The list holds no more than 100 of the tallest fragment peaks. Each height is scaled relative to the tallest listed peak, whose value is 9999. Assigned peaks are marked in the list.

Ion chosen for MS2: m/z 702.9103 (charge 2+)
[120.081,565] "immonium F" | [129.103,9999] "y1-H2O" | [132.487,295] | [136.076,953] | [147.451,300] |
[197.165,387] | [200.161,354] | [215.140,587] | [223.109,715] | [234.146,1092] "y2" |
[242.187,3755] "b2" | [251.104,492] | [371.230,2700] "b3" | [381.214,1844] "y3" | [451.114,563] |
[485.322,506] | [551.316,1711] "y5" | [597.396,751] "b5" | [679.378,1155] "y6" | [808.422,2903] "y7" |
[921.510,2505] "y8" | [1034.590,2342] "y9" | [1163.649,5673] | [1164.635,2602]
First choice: LKEILEQGLFSK, 99%
Modifications: none
Theoretical neutral mass: 1403.8024 Da
Matched intensity: 70%
Cleavages seen: 8 of 11
Organism: Homo sapiens
Order not fixed by the main ion series: L1-K2, G8-L9, S11-K12

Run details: Derived from Homo sapiens. Fragmentation used: HCD.